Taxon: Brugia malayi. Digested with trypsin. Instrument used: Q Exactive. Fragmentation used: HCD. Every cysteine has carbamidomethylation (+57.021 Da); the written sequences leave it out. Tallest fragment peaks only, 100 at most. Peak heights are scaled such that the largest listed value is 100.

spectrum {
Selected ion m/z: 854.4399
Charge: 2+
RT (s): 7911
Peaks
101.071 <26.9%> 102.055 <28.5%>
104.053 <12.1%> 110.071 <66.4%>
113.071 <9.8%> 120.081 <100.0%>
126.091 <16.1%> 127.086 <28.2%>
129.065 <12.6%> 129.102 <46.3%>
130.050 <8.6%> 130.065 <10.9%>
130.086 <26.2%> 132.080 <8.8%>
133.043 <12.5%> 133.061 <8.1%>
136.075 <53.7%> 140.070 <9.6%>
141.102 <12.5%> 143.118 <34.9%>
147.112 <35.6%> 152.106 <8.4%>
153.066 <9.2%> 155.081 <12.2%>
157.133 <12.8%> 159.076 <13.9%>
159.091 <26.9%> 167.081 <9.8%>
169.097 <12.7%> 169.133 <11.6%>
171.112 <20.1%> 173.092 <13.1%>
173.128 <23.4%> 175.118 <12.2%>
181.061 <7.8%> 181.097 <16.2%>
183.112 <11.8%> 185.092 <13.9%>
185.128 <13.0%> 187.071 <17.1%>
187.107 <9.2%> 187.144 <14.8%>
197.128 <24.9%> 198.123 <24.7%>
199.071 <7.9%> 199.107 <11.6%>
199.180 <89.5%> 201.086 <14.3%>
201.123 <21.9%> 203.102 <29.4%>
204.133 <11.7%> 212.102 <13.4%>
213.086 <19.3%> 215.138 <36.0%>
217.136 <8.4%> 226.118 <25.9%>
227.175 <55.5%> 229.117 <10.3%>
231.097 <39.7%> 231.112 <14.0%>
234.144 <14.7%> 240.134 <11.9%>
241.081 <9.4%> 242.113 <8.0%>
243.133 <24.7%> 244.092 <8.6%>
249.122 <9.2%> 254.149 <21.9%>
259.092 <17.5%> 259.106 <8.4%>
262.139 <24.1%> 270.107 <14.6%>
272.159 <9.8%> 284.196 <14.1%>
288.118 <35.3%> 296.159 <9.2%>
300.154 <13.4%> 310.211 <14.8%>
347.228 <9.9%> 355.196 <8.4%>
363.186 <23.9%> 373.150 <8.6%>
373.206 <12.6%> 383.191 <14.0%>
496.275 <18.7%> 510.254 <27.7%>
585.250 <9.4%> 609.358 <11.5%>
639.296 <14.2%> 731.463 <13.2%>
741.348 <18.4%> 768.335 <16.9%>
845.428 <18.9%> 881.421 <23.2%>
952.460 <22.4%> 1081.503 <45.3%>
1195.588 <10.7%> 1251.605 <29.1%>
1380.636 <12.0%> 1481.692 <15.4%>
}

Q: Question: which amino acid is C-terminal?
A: K, lysine.

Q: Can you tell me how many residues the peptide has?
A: Residue count: 15.

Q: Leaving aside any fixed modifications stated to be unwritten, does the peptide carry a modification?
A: The answer is no.

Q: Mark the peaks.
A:
y1 147.112
y2 262.139
y3 363.186
y4 510.254
y5 639.296
y6 768.335
y7 881.421
y8 952.460
y9 1081.503
y11 1251.605
y12 1380.636
y13 1481.692
y13^2 741.348
b2 227.175
y1-18 129.102
y1-17 130.086
b3-18 310.211
b5-18 496.275
b6-18 609.358
a2 199.180
prec-18^2 845.428
internal-TEG-18 270.107
internal-TEG 288.118
internal-EGI 300.154
immonium E 102.055
immonium F 120.081

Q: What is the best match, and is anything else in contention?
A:
1. LLTEGIEALEEFTDK | very strong

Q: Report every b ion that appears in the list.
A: b2.

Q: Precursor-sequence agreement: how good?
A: Expected m/z 854.4380; deviation +2.2 ppm.

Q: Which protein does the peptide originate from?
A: BMA-CNX-1, isoform a (bma-cnx-1, A0A0H5SQ26), residues 172 to 186.